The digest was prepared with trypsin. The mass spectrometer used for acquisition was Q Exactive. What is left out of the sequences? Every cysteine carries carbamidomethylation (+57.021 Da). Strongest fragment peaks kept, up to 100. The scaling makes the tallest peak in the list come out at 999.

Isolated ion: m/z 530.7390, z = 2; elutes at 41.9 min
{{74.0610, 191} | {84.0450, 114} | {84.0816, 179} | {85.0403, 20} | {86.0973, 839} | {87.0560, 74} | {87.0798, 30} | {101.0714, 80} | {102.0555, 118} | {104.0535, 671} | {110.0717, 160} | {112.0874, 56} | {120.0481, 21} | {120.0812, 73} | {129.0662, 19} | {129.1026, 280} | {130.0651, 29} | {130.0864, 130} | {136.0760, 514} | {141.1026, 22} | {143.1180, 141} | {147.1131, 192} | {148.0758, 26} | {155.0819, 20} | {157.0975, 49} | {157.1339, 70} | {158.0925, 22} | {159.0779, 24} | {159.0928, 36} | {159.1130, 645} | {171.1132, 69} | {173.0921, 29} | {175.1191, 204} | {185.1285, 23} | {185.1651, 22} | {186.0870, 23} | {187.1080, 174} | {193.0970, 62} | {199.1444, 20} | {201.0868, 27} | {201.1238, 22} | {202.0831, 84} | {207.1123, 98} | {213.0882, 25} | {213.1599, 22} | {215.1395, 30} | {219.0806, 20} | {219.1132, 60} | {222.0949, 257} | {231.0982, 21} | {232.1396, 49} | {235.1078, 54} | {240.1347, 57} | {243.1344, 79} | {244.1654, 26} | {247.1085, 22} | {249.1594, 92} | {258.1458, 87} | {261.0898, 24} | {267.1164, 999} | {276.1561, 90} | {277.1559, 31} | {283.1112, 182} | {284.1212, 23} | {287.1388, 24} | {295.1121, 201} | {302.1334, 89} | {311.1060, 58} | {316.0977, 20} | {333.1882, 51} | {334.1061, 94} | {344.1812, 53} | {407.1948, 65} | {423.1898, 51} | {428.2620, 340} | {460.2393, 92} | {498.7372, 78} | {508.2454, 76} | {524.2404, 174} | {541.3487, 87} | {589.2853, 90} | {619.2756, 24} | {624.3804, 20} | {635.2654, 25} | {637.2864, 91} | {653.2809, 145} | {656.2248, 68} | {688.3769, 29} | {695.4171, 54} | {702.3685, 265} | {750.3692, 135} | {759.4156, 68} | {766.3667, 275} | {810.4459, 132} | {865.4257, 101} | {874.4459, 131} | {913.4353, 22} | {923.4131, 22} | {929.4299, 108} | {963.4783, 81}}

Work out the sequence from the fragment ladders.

From precursor m/z 530.7390 and charge 2+, the neutral mass comes to 1059.463 Da.

y series, C-terminal end first, starting from the mass of water plus a proton (19.018):
y1 147.1131: +128.0953 = K
y2 276.1561: +129.0430 = E
y3 423.1898: +147.0337 = M(+15.99)
y4 524.2404: +101.0506 = T
y5 653.2809: +129.0405 = E
y6 766.3667: +113.0858 = L/I
y7 929.4299: +163.0632 = Y
What is left from the last y ion to MH+: 131.04 = M

The match is MYLETM(ox)EK (calculated mass 1059.462 Da). The steps do not tell L from I, so the letters chosen there are not shown by the ladders.

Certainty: probable, 95%
Marked peaks: y1 147.1131, y2 276.1561, y3 423.1898, y4 524.2404, y5 653.2809, y6 766.3667, y7 929.4299, b2 295.1121, y1-H2O 129.1026, y1-NH3 130.0864, y2-H2O 258.1458, y4-CH4SO 460.2393, y5-CH4SO 589.2853, y5-H2O 635.2654, y6-CH4SO 702.3685, y7-CH4SO 865.4257, a2 267.1164, precursor-CH4SO^2 498.7372, LET internal 344.1812, imm. T 74.0610, imm. E-H2O 84.0450, imm. K-NH3 84.0816, imm. L/I 86.0973, imm. E 102.0555, imm. M 104.0535, imm. Y 136.0760